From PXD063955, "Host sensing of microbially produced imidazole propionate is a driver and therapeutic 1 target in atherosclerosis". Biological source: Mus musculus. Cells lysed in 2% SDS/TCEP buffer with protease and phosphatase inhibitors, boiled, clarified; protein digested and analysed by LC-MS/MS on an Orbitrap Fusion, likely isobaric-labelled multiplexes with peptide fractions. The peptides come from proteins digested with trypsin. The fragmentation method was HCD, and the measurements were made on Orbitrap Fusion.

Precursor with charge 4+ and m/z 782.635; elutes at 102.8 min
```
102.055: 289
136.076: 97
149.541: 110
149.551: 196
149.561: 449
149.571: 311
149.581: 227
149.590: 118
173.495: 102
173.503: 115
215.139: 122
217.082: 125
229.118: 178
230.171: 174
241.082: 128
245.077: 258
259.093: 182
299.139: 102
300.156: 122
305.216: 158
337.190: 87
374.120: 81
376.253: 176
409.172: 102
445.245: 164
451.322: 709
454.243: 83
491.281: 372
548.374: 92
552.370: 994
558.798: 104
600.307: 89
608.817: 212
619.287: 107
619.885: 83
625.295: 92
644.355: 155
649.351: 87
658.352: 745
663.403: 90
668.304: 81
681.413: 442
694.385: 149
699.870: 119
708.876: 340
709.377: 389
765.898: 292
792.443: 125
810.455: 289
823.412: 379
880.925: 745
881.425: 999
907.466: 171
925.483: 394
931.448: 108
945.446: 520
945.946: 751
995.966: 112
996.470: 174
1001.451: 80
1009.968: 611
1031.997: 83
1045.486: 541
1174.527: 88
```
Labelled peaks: y1 +K(tmtpro) 451.322, y2 +T 552.370, y3 +E 681.413, y4 +E 810.455, y5 +D 925.483, b1 +(tmtpro)-A 376.253, b2 +N(deam) 491.281, b6(2+) 445.245, b9(2+) +PET 608.817, b10(2+) +V 658.352, b11(2+) +T 708.876, b12(2+) +N 765.898, b13(2+) +D 823.412, b14(2+) +D 880.925, b15(2+) +E 945.446, b16(2+) +E 1009.968, b17(2+) +A 1045.486, y3-H2O 663.403, y4-H2O 792.443, y5-H2O 907.466, y5-H2O(2+) 454.243, b9-NH3(2+) 600.307, b10-H2O(2+) 649.351, b11-H2O(2+) 699.870, b16-NH3(2+) 1001.451, int(DE-CO) 217.082, int(LD) 229.118, int(EE-H2O) 241.082, int(DE) 245.077, int(EE) 259.093, int(ALD) 300.156, int(DEE) 374.120, Imm-E 102.055, cleaved tag 305.216, b11(2+) iso1 709.377, b14(2+) iso1 881.425, b15(2+) iso1 945.946
Interpretation: (tmtpro)-AN(deam)GNARPETVTNDDEEALDEETK(tmtpro)
Match confidence: 98%
Other possibilities: none in contention
Elemental formula: C116[13C]14H209N31[15N]4O53
Share of listed intensity explained: 77%
Bond coverage: 17 of 22
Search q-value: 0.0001
Source protein: RNA-binding protein 25 (Rbm25, B2RY56)
Species: Mus musculus
Measured neutral mass: 3126.511 Da
Order taken from the database: G3-R6, P7-T9